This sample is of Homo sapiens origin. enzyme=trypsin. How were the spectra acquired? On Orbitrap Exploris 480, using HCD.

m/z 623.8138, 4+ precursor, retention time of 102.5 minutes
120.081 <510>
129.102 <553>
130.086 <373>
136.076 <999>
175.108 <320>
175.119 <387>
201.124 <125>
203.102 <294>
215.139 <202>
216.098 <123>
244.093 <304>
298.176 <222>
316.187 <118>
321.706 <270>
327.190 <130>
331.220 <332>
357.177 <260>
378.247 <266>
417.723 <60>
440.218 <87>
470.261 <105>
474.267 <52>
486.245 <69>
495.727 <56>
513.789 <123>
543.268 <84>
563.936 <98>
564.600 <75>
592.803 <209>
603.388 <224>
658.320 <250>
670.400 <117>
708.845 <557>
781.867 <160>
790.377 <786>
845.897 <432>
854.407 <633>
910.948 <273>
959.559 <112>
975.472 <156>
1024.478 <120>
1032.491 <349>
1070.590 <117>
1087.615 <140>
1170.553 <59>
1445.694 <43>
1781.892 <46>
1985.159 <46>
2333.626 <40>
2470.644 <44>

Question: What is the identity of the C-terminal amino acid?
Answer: R, arginine.

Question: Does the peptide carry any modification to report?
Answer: No, none to report.

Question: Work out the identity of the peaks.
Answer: 175.119 y1, 331.220 y2, 486.245 y8^2, 543.268 y9^2, 592.803 y10^2, 658.320 y11^2, 708.845 y12^2, 790.377 y13^2, 854.407 y14^2, 910.948 y15^2, 975.472 y16^2, 1032.491 y17^2, 203.102 b2, 316.187 b3, 781.867 y13-17^2, 845.897 y14-17^2, 298.176 b3-18, 175.108 a2, 201.124 int(SI), 215.139 int(TI), 216.098 int(NE-28), 244.093 int(NE), 357.177 int(INE), 470.261 int(IINE), 136.076 immonium Y

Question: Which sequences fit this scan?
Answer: TTIINEIQYTMVNHGMSIDRR
Certainty: confident, 99%

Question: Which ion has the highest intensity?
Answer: The peak at m/z 136.076 is immonium Y: the immonium ion of tyrosine.

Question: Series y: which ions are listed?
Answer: y1, y2, y8, y9, y10, y11, y12, y13, y14, y15, y16 and y17.